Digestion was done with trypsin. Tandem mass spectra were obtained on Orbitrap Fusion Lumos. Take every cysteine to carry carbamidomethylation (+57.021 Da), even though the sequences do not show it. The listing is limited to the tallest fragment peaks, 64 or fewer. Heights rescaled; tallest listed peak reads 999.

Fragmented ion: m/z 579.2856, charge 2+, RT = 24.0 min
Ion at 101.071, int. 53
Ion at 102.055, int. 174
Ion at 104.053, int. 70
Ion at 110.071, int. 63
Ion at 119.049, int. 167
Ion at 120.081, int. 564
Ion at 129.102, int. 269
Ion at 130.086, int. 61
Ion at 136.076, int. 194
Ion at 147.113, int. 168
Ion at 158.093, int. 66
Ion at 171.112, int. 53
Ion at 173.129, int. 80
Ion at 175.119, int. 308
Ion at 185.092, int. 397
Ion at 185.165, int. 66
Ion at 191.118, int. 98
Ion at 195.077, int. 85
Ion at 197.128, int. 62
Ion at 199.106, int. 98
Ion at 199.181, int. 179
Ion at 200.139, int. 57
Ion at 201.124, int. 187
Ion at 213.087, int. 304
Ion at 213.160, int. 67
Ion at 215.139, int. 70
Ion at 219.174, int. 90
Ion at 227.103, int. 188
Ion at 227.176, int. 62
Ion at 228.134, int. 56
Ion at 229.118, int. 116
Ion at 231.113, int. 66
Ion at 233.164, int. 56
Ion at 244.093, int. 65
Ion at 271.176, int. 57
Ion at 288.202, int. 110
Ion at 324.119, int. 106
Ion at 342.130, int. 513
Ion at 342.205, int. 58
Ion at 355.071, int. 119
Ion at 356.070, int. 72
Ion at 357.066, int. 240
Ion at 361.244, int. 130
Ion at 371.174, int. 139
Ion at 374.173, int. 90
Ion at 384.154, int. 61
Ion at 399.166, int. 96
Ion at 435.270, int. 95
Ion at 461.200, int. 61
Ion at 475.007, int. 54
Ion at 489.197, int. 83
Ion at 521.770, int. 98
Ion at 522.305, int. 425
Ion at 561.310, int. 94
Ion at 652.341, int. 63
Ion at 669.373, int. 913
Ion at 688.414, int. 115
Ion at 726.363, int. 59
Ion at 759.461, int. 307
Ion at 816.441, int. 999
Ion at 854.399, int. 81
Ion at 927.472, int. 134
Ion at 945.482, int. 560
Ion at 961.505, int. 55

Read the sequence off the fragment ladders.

The precursor at m/z 579.2856 with charge 2+ has a neutral mass of 1156.557 Da.

The y series is read from the C-terminus and starts from water plus a proton (19.018):
y1 175.119: +156.101 = R
y2 288.202: +113.083 = L/I
y3 435.270: +147.068 = F
y4 522.305: +87.035 = S
y5 669.373: +147.068 = F
y6 816.441: +147.068 = F
y7 945.482: +129.041 = E
Difference between MH+ and the last y ion: 212.08 = a gap that may be D + P (this step gives no order)

In the b series, reading runs from the N-terminus and begins at a proton (1.007):
b2 213.087: +212.080 = a gap that may be D + P (this step gives no order)
b3 342.130: +129.043 = E
b4 489.197: +147.067 = F

Putting the steps together: <212.080>EFFSFLR. This is not a full sequence. L = Leu or Ile.

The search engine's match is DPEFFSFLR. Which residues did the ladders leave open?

DP accounts for the 212.080 gap (calc. 212.080).
Peptide mass: 1156.555 Da (calculated).

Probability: 99%
Fragment matches: 102.055 immonium E, 120.081 immonium F, 158.093 y1-NH3, 175.119 y1, 185.092 a2, 195.077 b2-H2O, 199.106 int PE-CO, 213.087 b2, 227.103 int PE, 271.176 y2-NH3, 288.202 y2, 324.119 b3-H2O, 342.130 b3, 374.173 int PEF, 435.270 y3, 461.200 a4, 489.197 b4, 521.770 y8^2+, 522.305 y4, 652.341 y5-NH3, 669.373 y5, 816.441 y6, 927.472 y7-H2O, 945.482 y7